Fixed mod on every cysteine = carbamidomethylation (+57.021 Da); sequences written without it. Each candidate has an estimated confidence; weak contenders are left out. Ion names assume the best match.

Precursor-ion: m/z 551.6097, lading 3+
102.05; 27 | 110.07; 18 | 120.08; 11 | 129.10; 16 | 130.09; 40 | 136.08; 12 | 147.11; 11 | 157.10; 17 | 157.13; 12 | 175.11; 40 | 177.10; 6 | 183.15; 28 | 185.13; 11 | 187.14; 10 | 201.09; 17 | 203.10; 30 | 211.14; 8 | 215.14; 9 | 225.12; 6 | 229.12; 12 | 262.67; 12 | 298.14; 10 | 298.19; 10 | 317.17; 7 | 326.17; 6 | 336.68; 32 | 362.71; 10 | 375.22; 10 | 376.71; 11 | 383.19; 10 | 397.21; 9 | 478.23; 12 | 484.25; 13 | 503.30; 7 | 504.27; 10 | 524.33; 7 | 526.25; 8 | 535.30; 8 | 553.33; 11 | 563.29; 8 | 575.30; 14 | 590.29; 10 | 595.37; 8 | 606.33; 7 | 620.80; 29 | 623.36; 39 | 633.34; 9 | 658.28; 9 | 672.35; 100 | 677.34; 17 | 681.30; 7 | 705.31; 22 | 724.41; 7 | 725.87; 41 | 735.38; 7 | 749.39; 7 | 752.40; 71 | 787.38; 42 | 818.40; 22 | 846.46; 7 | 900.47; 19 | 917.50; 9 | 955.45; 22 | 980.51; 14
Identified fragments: 590.29 = y5; 705.31 = y6; 818.40 = y7; 955.45 = y8; 478.23 = y8^2; 563.29 = y10^2; 620.80 = y11^2; 677.34 = y12^2; 725.87 = y13^2; 484.25 = y13^3; 203.10 = b2; 175.11 = a2; 326.17 = PID internal; 383.19 = PIDG internal; 633.34 = PIDGIH internal; 102.05 = imm E; 110.07 = imm H
Rank 1: TTPIDGIHLDAENTR, probability 99%
Elemental formula: C69H113N21O26; Matched intensity: 31%; Measured neutral mass: 1651.807 Da; Order not fixed by the main ion series: G6-I7, A11-R15
Another precursor seems to contribute: QRGPLAELDPAEVEK [z=3] - 147.11 = y1; 375.22 = y3; 575.30 = y5; 623.36 = b6; 672.35 = y6; 752.40 = b7; 787.38 = y7; 900.47 = y8; 980.51 = b9

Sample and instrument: Peptides were generated by digestion with trypsin. Which instrument and fragmentation? Orbitrap Exploris 480 and HCD.